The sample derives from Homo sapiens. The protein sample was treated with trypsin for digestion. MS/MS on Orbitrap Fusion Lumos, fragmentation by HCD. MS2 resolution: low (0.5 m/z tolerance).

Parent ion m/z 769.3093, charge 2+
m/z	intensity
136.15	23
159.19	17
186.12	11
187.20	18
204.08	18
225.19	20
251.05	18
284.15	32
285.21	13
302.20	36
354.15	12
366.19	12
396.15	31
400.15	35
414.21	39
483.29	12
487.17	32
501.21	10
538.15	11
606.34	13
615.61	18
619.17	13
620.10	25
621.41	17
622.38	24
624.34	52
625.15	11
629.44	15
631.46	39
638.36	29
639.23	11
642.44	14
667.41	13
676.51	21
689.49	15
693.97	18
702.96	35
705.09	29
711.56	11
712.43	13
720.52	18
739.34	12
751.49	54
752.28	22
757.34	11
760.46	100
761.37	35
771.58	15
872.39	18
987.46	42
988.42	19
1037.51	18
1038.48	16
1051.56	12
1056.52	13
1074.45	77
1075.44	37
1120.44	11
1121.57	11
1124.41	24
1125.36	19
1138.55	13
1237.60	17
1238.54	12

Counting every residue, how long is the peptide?
Residue count: 12.

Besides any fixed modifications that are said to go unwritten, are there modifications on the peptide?
No modifications to list.

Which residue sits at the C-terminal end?
The residue is aspartate (D).

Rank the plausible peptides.
EFHSHEFHSHED
Certainty: 0.99
Also possible: none

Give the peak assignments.
396.15 -> b3-H2O, 400.15 -> y3, 414.21 -> b3, 483.29 -> b4-H2O, 487.17 -> y4, 501.21 -> b4, 624.34 -> y5, 625.15 -> y5 isotope, 631.46 -> y10++, 638.36 -> b5, 639.23 -> b5 isotope, 702.96 -> b11++, 705.09 -> y11++, 739.34 -> a6, 760.46 -> p-H2O++, 1037.51 -> y8, 1051.56 -> b8, 1120.44 -> b9-H2O, 1124.41 -> y9, 1125.36 -> y9 isotope, 1138.55 -> b9

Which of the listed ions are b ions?
b3, b4, b5, b8, b9 and b11.

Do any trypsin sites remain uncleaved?
There are none.

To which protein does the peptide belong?
Osteopontin (SPP1, P10451), residues 272 to 283.